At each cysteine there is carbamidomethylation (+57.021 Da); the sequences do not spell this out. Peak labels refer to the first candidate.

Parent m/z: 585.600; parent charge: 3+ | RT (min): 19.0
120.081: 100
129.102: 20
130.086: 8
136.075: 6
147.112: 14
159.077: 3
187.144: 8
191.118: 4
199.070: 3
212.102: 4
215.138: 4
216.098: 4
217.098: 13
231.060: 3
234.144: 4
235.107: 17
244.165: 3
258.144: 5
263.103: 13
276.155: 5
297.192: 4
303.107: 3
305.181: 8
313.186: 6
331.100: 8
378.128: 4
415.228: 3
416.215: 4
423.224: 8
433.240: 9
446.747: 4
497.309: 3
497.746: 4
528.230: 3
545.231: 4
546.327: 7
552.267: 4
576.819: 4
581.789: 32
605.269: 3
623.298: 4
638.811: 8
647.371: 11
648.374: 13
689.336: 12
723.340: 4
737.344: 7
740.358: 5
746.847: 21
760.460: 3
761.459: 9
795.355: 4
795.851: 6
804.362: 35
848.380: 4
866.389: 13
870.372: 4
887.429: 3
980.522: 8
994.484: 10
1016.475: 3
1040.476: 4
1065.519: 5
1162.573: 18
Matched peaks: F immonium at 120.081; y1-H2O at 129.102; y1-NH3 at 130.086; y1 at 147.112; int. NP at 212.102; int. TN at 216.098; int. DD at 231.060; a2 at 235.107; y2-H2O at 258.144; b2 at 263.103; y2 at 276.155; int. PAK at 297.192; b3 at 378.128; y3 at 423.224; y8++ at 497.746; y4 at 552.267; y10++ at 581.789; y5 at 623.298; y11++ at 638.811; y12++ at 689.336; y6 at 737.344; y13++ at 746.847; y14-H2O++ at 795.355; y14-H2O++ iso1 at 795.851; y14++ at 804.362; y7-H2O at 848.380; y7 at 866.389; y8 at 994.484; y9 at 1065.519; y10 at 1162.573
Peptide call: FDDTNPAKENAEFEK
How sure: confident, 99%
Mods: none
Formula: C76H111N19O29
Theoretical neutral mass: 1753.7795 Da
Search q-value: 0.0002
Residues the ladder does not order: none

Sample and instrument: Proteins were subjected to digestion with trypsin. MS2 fragmentation method: HCD.